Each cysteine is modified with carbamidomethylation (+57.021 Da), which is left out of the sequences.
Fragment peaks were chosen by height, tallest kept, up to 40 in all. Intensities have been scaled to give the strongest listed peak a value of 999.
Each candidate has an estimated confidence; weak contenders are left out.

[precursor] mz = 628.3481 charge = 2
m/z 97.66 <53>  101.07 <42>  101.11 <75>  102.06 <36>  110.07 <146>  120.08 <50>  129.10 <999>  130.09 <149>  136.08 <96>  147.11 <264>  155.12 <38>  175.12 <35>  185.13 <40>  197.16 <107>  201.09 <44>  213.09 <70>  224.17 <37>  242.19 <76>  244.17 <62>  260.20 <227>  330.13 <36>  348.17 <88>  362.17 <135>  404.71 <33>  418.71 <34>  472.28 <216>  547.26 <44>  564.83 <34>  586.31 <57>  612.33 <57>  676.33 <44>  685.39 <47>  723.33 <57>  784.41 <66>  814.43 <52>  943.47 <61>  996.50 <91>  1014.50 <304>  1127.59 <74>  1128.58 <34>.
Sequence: KIAEEVNPDLK
Reliability: 0.99
Close rivals: nothing close
Modified residues: none
Elemental formula: C55H94N14O19
Monoisotopic mass: 1254.6820 Da
Explained intensity: 72%
Bond coverage: 9 of 10
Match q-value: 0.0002
Precursor neutral mass: 1254.682 Da
Order not shown by the fragments: P8-D9
Peak identities:
m/z 97.66 <53>[?]  101.07 <42>[?]  101.11 <75>[a1]  102.06 <36>[imm(E)]  110.07 <146>[?]  120.08 <50>[?]  129.10 <999>[y1-H2O]  130.09 <149>[y1-NH3]  136.08 <96>[?]  147.11 <264>[y1]  155.12 <38>[?]  175.12 <35>[?]  185.13 <40>[int IA]  197.16 <107>[?]  201.09 <44>[int AE]  213.09 <70>[int PD]  224.17 <37>[b2-H2O]  242.19 <76>[b2]  244.17 <62>[?]  260.20 <227>[y2]  330.13 <36>[int AEE]  348.17 <88>[?]  362.17 <135>[?]  404.71 <33>[?]  418.71 <34>[?]  472.28 <216>[y4]  547.26 <44>[?]  564.83 <34>[?]  586.31 <57>[y5]  612.33 <57>[?]  676.33 <44>[?]  685.39 <47>[y6]  723.33 <57>[?]  784.41 <66>[b7]  814.43 <52>[y7]  943.47 <61>[y8]  996.50 <91>[b9]  1014.50 <304>[y9]  1127.59 <74>[y10]  1128.58 <34>[?].

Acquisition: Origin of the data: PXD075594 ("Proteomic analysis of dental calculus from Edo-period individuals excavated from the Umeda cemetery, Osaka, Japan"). The sample: organism: Homo sapiens; material: dental calculus (archaeological). Digestion enzyme: trypsin. Recorded with HCD fragmentation (instrument: Q Exactive Plus).